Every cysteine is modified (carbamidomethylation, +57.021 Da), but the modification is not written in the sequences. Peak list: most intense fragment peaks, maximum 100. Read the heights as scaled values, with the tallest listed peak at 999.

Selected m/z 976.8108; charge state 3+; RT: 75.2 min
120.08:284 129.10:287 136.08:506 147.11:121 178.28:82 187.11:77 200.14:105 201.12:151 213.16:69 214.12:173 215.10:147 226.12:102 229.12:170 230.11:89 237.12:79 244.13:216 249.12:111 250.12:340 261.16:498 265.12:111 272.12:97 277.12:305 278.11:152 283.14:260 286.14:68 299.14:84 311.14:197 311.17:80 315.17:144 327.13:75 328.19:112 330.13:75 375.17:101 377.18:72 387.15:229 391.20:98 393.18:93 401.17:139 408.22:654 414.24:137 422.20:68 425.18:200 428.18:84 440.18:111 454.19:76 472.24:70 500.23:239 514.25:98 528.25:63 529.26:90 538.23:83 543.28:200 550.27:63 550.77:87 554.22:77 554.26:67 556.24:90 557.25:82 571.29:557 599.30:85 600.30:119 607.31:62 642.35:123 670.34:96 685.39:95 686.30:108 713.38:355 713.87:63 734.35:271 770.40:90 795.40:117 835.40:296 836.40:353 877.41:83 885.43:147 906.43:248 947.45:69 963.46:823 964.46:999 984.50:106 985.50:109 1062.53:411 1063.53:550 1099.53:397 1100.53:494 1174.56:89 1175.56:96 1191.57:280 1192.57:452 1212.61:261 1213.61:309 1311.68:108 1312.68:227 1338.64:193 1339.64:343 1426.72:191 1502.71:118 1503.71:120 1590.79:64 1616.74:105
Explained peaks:
120.08: imm. F
129.10: y1-H2O
136.08: imm. Y
147.11: y1
200.14: a2
230.11: internal-GAT
244.13: y2-NH3
261.16: y2
272.12: internal-DVG
391.20: y3-NH3
393.18: internal-GATY
408.22: y3
425.18: internal-YFN
428.18: internal-TYY
554.26: y4-NH3
571.29: y4
734.35: y5
835.40: y6
906.43: y7
963.46: y8
964.46: y8 13C
1062.53: y9
Proposed peptide: NLGRGYDDEDILKYVDVGATYYFNK
Conf.: highly likely
Alternative assignments: none
PTMs: none; Formula: C133H194N32O43; Error: +4.4 ppm; Share of listed intensity explained: 37%; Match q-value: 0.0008; From protein: Outer membrane porin C (ompC, P06996); Position in protein: 305-329

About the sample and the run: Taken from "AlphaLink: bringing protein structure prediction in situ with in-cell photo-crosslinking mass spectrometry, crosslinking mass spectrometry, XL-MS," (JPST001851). Taxonomy: Escherichia coli. Conditions of this sample: run type: fraction series; strain: K12; material: cells; treatment: photo-leucine labelling and in-cell UV crosslinking; dose: 0.75 mM photo-leucine; time: 22 h growth; medium: M9 minimal medium with 0.2% glucose; extract: membrane fraction, crosslinked peptides enriched by SCX and SEC; fraction: SCX20_SEC6. Protease: trypsin. The instrument in this experiment was Orbitrap Fusion Lumos.